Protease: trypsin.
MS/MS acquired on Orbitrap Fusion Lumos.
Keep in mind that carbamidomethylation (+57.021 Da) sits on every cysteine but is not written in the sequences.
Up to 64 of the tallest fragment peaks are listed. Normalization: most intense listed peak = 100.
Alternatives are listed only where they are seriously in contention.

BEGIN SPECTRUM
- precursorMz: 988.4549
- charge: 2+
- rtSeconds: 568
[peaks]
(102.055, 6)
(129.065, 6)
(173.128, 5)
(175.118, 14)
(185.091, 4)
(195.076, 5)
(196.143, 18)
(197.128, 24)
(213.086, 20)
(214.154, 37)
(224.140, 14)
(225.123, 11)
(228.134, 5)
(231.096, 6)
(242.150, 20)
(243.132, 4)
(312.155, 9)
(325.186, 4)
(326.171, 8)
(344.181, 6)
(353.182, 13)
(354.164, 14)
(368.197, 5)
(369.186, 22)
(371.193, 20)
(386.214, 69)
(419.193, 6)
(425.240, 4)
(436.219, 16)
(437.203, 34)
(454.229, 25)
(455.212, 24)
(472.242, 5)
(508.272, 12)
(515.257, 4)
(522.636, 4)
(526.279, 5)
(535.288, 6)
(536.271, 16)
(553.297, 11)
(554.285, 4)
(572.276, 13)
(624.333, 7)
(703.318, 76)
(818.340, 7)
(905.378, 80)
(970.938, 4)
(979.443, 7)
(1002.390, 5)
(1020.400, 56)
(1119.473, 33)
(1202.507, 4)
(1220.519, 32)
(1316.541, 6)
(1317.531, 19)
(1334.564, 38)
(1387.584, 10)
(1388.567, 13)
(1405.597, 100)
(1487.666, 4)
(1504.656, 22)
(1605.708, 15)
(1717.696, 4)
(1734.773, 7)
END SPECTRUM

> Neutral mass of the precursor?
1974.895 Da, calculated as (m/z − 1.00728) × 2.

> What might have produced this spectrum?
QLETVANTVDSDMGEPNR [99%]

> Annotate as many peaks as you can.
ion	m/z
imm E	102.055
y1	175.118
int. ET-H2O	213.086
a2	214.154
b2-H2O	224.140
b2-NH3	225.123
int. ET	231.096
b2	242.150
int. LE	243.132
int. LET-H2O	326.171
int. LET	344.181
b3-H2O	353.182
b3-NH3	354.164
y3-NH3	369.186
b3	371.193
y3	386.214
b4-H2O	454.229
b4-NH3	455.212
b4	472.242
y4	515.257
b5-H2O	553.297
b5-NH3	554.285
y5	572.276
b6-H2O	624.333
y6	703.318
y7	818.340
y8	905.378
prec-H2O^2	979.443
y9-H2O	1002.390
y9	1020.400
y10	1119.473
y11-H2O	1202.507
y11	1220.519
y12-H2O	1316.541
y12-NH3	1317.531
y12	1334.564
b13-NH3	1387.584
y13-NH3	1388.567
y13	1405.597
y14	1504.656
y15	1605.708
y16	1734.773

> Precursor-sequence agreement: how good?
The calculated m/z is 988.4549, so the error is 0.0 ppm.

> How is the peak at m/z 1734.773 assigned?
m/z 1734.773, ion y16, the last 16 residues (ETVANTVDSDMGEPNR), charge 1+.